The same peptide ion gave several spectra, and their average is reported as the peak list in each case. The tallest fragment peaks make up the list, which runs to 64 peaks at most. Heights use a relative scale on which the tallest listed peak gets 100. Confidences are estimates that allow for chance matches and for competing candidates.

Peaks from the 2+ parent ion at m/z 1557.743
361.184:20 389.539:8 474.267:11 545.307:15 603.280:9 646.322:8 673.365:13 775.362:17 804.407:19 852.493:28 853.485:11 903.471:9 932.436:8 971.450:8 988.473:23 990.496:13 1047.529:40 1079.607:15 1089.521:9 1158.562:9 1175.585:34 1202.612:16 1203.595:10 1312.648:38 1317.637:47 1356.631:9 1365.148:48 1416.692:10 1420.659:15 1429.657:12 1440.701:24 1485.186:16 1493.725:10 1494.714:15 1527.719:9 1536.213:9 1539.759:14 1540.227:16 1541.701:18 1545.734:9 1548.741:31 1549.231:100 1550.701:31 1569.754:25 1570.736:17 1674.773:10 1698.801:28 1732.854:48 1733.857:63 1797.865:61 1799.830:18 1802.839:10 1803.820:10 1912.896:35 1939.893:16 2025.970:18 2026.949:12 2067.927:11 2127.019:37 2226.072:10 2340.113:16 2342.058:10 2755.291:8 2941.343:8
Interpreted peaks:
* 361.18 = y3
* 474.27 = y4
* 545.31 = y5
* 603.28 = int. PYENV
* 646.32 = b5
* 673.37 = y6
* 775.36 = b6
* 804.41 = y7
* 903.47 = y8
* 971.45 = b8-NH3
* 988.47 = b8
* 990.50 = y9
* 1047.53 = y10
* 1089.52 = b9
* 1158.56 = y11-NH3
* 1175.59 = y11
* 1202.61 = b10
* 1203.60 = b10 isotope
* 1312.65 = y12
* 1317.64 = b11
* 1356.63 = y24-NH3(2+)
* 1365.15 = y24(2+)
* 1416.69 = b12
* 1420.66 = y25-H2O(2+)
* 1429.66 = y25(2+)
* 1440.70 = y13
* 1485.19 = y26-NH3(2+)
* 1493.73 = y26(2+)
* 1527.72 = b13-H2O
* 1545.73 = b13
* 1548.74 = precursor-H2O(2+)
* 1549.23 = precursor-NH3(2+)
* 1569.75 = y14
* 1570.74 = y14 isotope
* 1674.77 = b14
* 1698.80 = y15
* 1797.87 = y16
* 1802.84 = b15
* 1803.82 = b15 isotope
* 1912.90 = y17
* 1939.89 = b16
* 2025.97 = y18
* 2026.95 = y18 isotope
* 2127.02 = y19
* 2226.07 = y20
* 2340.11 = y21
Best match: KQEPYENVTLDVEEQHQGSVMQALGER
Estimated confidence: near certain
Chemical formula: C131H208N38O48S | Calculated monoisotopic mass: 3113.4724 Da | Species: Escherichia coli | Stretches of unproven order: P4-Y5, G25-R27

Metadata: Species of origin: Escherichia coli. The experiment used HCD for fragmentation.